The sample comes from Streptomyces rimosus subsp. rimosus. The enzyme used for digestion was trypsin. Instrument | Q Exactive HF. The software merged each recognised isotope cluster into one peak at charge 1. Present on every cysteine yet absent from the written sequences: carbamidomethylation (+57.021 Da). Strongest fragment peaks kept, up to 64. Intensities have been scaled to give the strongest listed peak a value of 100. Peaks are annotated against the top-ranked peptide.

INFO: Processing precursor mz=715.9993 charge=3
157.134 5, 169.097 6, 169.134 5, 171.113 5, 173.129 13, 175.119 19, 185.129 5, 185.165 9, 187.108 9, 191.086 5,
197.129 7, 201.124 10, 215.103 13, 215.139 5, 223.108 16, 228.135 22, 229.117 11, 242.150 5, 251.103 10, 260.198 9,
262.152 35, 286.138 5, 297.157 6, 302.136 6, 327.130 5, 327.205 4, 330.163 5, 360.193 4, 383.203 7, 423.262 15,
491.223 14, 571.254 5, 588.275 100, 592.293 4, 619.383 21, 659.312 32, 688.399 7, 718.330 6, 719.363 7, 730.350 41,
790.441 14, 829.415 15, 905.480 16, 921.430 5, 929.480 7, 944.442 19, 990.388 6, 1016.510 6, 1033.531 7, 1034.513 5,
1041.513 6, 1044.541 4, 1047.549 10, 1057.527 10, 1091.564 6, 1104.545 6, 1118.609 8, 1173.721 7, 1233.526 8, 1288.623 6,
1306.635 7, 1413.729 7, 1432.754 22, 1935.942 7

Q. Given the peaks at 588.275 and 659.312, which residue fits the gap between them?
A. The residue matching the gap of 71.037 is alanine (A), residue mass 71.037.

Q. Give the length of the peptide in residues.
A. Number of residues: 21.

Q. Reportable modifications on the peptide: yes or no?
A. No, none to report.

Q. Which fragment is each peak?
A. 175.119 y1 +R; 262.152 y2 +S; 491.223 y5 +GGD; 588.275 y6 +P; 659.312 y7 +A; 330.163 y7 2+; 730.350 y8 +A; 829.415 y9 +V; 944.442 y10 +D; 1057.527 y11 +I; 251.103 b2 +SY; 990.388 b9; 571.254 y6-NH3; 223.108 a2; 169.097 int(AP); 171.113 int(VA); 187.108 int(DV-CO); 201.124 int(ID-CO); 215.103 int(DV); 229.117 int(ID); 242.150 int(VAA); 286.138 int(DVA); 297.157 int(AAPG); 327.130 int(PGGD)

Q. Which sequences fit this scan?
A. SYFSNYGNGVIDVAAPGGDSR
Est. probability: 0.99
Close rivals: n/a